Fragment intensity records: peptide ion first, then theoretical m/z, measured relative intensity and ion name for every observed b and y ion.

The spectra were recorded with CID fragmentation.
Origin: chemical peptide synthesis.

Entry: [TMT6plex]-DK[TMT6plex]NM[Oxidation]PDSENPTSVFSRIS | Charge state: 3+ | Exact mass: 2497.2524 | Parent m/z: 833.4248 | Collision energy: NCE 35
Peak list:
345.197 29 (b1)
408.753 14 (b3++)
482.270 14 (b4++)
588.310 100 (b6++)
609.336 29 (y5)
631.826 14 (b7++)
696.347 43 (b8++)
708.404 14 (y6)
753.369 86 (b9++)
768.370 14 (y14++)
795.436 43 (y7)
801.895 57 (b10++)
816.498 14 (b3)
896.484 14 (y8)
945.469 14 (b13++)
993.536 100 (y9)
1019.004 14 (b14++)
1077.539 29 (y17++)
1107.579 43 (y10)
1140.570 29 (b16++)
1323.654 86 (y12)
1535.734 14 (y14)

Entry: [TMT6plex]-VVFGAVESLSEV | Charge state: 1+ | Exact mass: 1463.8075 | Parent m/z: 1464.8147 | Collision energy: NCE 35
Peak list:
428.307 12 (b2)
575.375 27 (b3)
632.397 30 (b4)
703.434 61 (b5)
802.502 53 (b6)
931.545 100 (b7)
1018.577 67 (b8)
1037.515 1 (y10)
1131.661 37 (b9)
1136.583 1 (y11)
1218.693 44 (b10)
1347.736 81 (b11)

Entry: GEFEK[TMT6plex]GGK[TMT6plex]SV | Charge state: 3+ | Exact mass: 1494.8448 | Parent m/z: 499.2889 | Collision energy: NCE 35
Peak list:
187.071 11 (b2)
205.118 11 (y2)
334.140 11 (b3)
410.724 44 (b5++)
439.234 11 (b6++)
463.182 11 (b4)
467.745 89 (b7++)
517.342 100 (y6++)
562.376 11 (y3)
581.863 67 (y7++)
619.398 33 (y4)
646.374 89 (b8++)
655.398 56 (y8++)
676.419 78 (y5)

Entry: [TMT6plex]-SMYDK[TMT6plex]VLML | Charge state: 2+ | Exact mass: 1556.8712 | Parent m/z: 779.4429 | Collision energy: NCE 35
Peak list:
317.202 1 (b1)
448.243 2 (b2)
542.299 9 (b5++)
591.833 20 (b6++)
611.306 3 (b3)
621.345 1 (y8++)
648.375 63 (b7++)
713.896 100 (b8++)
726.333 18 (b4)
832.553 14 (y5)
947.580 2 (y6)
1110.643 2 (y7)
1241.683 2 (y8)